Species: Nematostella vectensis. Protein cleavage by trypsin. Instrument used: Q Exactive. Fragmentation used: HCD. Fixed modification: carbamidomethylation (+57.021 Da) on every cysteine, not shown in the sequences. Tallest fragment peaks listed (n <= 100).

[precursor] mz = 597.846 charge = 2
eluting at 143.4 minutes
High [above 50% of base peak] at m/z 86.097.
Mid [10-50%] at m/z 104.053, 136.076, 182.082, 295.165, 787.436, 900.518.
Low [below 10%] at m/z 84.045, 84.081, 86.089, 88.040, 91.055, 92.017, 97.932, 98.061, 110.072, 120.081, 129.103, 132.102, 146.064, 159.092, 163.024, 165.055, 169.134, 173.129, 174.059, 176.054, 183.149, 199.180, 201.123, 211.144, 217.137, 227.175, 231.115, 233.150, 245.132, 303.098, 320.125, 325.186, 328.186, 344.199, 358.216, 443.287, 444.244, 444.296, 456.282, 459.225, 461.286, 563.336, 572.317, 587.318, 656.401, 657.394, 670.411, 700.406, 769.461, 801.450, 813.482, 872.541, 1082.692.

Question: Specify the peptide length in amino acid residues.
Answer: It has 10 residues.

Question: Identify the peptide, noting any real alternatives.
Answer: SLKDLVMLLY [99%]

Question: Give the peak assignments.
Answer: 86.097 imm(L/I), 182.082 y1, 787.436 b7, 136.076 imm(Y), 295.165 y2, 900.518 b8, 104.053 imm(M), 656.401 b6, 84.081 imm(K-NH3), 173.129 a2, 199.180 int LL-CO, 227.175 int LL, 245.132 int ML, 328.186 int DLV, 456.282 int KDLV, 444.244 b4, 459.225 int DLVM, 201.123 b2, 88.040 imm(D), 358.216 int MLL, 217.137 int ML-CO, 344.199 int LVM, 231.115 int VM

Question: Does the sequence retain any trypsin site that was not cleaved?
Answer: Yes; the enzyme missed 1, after K3.